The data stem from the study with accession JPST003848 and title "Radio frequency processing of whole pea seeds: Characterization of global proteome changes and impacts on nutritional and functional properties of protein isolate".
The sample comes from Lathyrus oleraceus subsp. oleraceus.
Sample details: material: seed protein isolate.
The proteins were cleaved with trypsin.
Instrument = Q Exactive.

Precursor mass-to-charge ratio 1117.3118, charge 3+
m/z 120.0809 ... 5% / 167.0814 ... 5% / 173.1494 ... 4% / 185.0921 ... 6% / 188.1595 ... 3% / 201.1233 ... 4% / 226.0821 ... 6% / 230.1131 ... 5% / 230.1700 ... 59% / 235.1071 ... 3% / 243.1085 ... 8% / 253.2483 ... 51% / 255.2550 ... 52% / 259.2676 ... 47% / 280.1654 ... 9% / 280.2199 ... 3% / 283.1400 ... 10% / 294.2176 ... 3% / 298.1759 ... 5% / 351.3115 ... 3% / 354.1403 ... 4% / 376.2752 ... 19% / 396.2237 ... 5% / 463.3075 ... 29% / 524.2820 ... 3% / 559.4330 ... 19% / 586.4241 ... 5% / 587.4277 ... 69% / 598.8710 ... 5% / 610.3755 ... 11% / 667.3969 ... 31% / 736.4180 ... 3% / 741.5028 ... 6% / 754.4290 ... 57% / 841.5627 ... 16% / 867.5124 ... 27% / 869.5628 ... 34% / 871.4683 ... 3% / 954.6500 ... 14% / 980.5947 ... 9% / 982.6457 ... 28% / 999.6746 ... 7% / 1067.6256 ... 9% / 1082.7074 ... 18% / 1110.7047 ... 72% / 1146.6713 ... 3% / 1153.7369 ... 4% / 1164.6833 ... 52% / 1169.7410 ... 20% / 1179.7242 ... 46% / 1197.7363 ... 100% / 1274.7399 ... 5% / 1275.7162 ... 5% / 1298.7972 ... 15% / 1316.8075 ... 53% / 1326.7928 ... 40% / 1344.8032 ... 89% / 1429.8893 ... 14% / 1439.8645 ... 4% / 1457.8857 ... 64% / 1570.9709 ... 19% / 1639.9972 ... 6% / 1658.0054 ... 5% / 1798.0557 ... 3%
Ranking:
1. (tmt)-K(tmt)PGQLQSFLLSGTQNQPSLLSGFSK(tmt), 0.99
PTMs: a TMT 6/10/11-plex tag on the N-terminus, a TMT 6/10/11-plex tag on K1 and a TMT 6/10/11-plex tag on K25 | Molecular formula: C143[13C]12H252N35[15N]3O43 | Precursor error: +3.6 ppm | Matched intensity: 84% | Cleavages seen: 19 of 24 | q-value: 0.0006 | Termini: one end was not made by the enzyme | Order taken from the database: P2-G3, G12-Q16
Ions assigned: {"Imm-F": 120.0809, "internal-PS-H2O": 167.0814, "internal-PS": 185.0921, "internal-LS": 201.1233, "internal-TQ": 230.1131, "cleaved tag": 230.1700, "internal-SF": 235.1071, "internal-QN": 243.1085, "internal-PSL-H2O": 280.1654, "internal-PGQ": 283.1400, "b1++": 294.2176, "internal-PSL": 298.1759, "y1": 376.2752, "internal-PGQL": 396.2237, "y2": 463.3075, "internal-PGQLQ": 524.2820, "a1": 559.4330, "b1": 587.4277, "y3": 610.3755, "y4": 667.3969, "y5-H2O": 736.4180, "b3": 741.5028, "y5": 754.4290, "a4": 841.5627, "y6": 867.5124, "b4": 869.5628, "a5": 954.6500, "y7": 980.5947, "b5": 982.6457, "y8": 1067.6256, "a6": 1082.7074, "b6": 1110.7047, "y9-H2O": 1146.6713, "y9": 1164.6833, "a7": 1169.7410, "b7-H2O": 1179.7242, "b7": 1197.7363, "y10-H2O": 1274.7399, "y10-NH3": 1275.7162, "a8": 1316.8075, "b8-H2O": 1326.7928, "b8": 1344.8032, "a9": 1429.8893, "b9-H2O": 1439.8645, "b9": 1457.8857, "b10": 1570.9709, "b11-H2O": 1639.9972, "b11": 1658.0054, "b13-H2O": 1798.0557}